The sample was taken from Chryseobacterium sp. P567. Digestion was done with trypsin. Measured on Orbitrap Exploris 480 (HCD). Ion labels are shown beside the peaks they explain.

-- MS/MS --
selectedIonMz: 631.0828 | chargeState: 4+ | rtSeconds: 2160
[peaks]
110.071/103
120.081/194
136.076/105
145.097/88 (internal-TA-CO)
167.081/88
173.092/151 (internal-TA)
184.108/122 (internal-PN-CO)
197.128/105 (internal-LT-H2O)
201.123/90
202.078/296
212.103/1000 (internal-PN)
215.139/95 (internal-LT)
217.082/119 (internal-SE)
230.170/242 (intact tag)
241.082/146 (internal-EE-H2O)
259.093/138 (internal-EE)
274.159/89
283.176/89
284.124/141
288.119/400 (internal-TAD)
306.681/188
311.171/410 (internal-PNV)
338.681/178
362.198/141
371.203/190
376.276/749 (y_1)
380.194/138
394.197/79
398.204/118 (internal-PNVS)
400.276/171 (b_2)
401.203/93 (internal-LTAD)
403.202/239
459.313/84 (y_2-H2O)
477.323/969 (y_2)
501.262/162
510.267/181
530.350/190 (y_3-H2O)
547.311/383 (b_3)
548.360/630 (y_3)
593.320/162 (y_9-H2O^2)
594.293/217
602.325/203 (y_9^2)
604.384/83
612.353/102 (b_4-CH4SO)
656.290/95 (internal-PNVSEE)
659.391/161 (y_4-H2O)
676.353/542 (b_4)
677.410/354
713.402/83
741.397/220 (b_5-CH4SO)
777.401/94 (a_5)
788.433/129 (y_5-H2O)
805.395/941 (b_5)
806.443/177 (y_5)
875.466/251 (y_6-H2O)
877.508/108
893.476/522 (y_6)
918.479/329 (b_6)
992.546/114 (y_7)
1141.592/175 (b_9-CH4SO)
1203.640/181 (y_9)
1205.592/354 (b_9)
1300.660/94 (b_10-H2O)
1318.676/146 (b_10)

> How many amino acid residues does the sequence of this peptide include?
19 residues in total.

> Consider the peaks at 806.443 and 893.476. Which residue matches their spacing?
The gap is 87.033, which matches serine (S), residue mass 87.032.

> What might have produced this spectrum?
[+229.1629]-LGM[+15.9949]EELTADIPNVSEEATK[+229.1629]
Estimated confidence: 99%
Alternatives: none found

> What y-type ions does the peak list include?
y1, y2, y3, y5, y6, y7 and y9.

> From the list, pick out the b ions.
b2, b3, b4, b5, b6, b9 and b10.

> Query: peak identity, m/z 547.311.
Assignment for m/z 547.311: b_3, i.e. the first 3 residues (LGM), charge 1+.

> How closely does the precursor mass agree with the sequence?
The calculated m/z comes out at 631.0831, for an error of -0.5 ppm.